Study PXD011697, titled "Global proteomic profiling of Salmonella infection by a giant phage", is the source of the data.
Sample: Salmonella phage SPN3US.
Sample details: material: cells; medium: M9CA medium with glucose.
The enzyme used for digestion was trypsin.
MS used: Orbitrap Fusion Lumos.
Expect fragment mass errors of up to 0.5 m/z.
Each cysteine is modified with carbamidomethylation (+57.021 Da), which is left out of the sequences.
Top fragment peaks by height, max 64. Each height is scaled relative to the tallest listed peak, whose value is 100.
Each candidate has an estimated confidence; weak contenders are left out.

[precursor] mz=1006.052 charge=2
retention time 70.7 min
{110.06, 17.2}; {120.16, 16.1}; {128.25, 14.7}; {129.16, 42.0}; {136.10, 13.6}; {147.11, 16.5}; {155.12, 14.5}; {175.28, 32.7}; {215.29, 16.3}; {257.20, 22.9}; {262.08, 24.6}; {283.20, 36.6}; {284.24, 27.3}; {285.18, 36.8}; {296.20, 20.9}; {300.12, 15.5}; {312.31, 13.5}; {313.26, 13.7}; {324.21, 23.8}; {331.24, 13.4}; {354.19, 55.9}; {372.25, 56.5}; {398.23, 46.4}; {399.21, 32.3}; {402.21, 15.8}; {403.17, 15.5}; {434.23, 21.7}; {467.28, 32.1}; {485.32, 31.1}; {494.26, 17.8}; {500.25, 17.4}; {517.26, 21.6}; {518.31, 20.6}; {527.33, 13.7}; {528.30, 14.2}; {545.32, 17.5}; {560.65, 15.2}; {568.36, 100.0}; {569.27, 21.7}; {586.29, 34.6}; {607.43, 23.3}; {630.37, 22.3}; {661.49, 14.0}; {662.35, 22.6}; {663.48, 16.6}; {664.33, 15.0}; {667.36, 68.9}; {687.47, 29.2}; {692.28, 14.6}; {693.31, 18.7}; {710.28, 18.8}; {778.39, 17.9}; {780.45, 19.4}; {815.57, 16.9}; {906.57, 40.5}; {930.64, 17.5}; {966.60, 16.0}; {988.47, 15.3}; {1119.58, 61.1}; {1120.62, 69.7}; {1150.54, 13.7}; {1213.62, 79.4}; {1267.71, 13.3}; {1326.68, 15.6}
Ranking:
- [Acetyl]-LESITVLPADDKGPVSVTK [85%]
Chemical formula: C89H151N21O31 | Matched intensity: 47% | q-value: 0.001 | Measured neutral mass: 2010.089 Da | Order taken from the database: L1-E2, P8-A9, P14-V15, S16-T18
Matched peaks:
568.36 → b5-H2O
1213.62 → y12
667.36 → b6-H2O
372.25 → b3
354.19 → b3-H2O
129.16 → y1-H2O
285.18 → b2
586.29 → b5
467.28 → b4-H2O
485.32 → b4
687.47 → y7
607.43 → y12^2
257.20 → a2
630.37 → y6
569.27 → b5-H2O iso1
434.23 → y4
780.45 → b7-H2O
930.64 → y9
815.57 → y8
147.11 → y1
966.60 → b9
1326.68 → y13
128.25 → a1